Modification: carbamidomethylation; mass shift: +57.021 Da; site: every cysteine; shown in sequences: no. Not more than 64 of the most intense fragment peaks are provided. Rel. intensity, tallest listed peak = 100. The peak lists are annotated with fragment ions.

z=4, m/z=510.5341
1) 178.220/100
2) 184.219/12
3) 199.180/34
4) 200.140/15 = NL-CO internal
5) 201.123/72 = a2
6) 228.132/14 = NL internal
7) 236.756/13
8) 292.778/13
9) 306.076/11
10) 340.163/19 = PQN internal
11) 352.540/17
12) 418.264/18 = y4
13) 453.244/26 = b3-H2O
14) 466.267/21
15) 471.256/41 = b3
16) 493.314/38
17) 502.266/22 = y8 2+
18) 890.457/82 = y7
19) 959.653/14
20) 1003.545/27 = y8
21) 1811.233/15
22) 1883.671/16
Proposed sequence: DLK[GG]PQNLLIDDK[GG]GTIK
Match probability: 40%
Alternatives: another sequence or form (confidence 60%)
Observed mass: 2038.107 Da

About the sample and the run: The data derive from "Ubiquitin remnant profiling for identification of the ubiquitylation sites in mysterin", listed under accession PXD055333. The analysed material came from Homo sapiens. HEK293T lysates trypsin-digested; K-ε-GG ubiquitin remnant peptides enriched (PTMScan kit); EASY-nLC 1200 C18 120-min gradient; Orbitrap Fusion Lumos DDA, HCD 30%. Sample conditions: strain: HEK293T; material: cells; genotype: mysterin RING finger and RZ finger mutant (H4014N/H4509A) overexpression; extract: K-ε-GG ubiquitin remnant peptide enrichment. The protein sample was treated with trypsin for digestion. Fragmentation: HCD; instrument: Orbitrap Fusion Lumos.